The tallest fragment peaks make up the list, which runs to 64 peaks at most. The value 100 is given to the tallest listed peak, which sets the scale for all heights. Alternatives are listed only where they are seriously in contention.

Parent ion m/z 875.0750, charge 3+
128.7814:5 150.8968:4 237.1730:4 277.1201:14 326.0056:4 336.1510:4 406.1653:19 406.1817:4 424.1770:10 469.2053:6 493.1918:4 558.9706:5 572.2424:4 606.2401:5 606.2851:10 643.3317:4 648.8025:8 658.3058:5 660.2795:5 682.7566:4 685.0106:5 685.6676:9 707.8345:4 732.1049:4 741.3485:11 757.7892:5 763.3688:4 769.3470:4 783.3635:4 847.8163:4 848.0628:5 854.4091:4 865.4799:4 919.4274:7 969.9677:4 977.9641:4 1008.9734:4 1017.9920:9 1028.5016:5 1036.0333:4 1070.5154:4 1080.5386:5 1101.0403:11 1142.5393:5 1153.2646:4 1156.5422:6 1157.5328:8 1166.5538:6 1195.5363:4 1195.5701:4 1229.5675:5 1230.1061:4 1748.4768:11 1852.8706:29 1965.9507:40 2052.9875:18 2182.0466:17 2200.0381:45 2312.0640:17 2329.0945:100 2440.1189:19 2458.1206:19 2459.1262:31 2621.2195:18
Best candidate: VIEHIMEDLDTNADKQLSFEEF
Confidence: highly likely
Modified residues: none; Molecular formula: C115H175N27O41S; Monoisotopic mass: 2622.2159 Da; Bonds covered: 10 of 21; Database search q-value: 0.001; Source protein: Protein S100-A9 (S100A9, P06702); Taxon: Homo sapiens; Specificity: one end was not made by the enzyme
Annotated peaks:
128.7814 5 none
150.8968 4 none
237.1730 4 none
277.1201 14 y2-H2O
326.0056 4 none
336.1510 4 none
406.1653 19 y3-H2O
406.1817 4 none
424.1770 10 y3
469.2053 6 none
493.1918 4 internal SFEE
558.9706 5 none
572.2424 4 none
606.2401 5 none
606.2851 10 none
643.3317 4 none
648.8025 8 b11²⁺
658.3058 5 none
660.2795 5 none
682.7566 4 none
685.0106 5 none
685.6676 9 none
707.8345 4 none
732.1049 4 none
741.3485 11 b13²⁺
757.7892 5 none
763.3688 4 none
769.3470 4 none
783.3635 4 none
847.8163 4 none
848.0628 5 none
854.4091 4 b15-NH3²⁺
865.4799 4 none
919.4274 7 none
969.9677 4 none
977.9641 4 none
1008.9734 4 none
1017.9920 9 b18-H2O²⁺
1028.5016 5 none
1036.0333 4 none
1070.5154 4 none
1080.5386 5 b9
1101.0403 11 none
1142.5393 5 y9
1153.2646 4 none
1156.5422 6 b20-NH3²⁺
1157.5328 8 none
1166.5538 6 none
1195.5363 4 none
1195.5701 4 b10
1229.5675 5 b21²⁺
1230.1061 4 none
1748.4768 11 none
1852.8706 29 b16
1965.9507 40 b17
2052.9875 18 b18
2182.0466 17 b19-H2O
2200.0381 45 b19
2312.0640 17 b20-NH3
2329.0945 100 b20
2440.1189 19 b21-H2O
2458.1206 19 b21
2459.1262 31 b21+i
2621.2195 18 none

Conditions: Material from Homo sapiens was analysed. The peptides result from digestion with trypsin. The instrument in this experiment was timsTOF Pro; ions were fragmented by CID.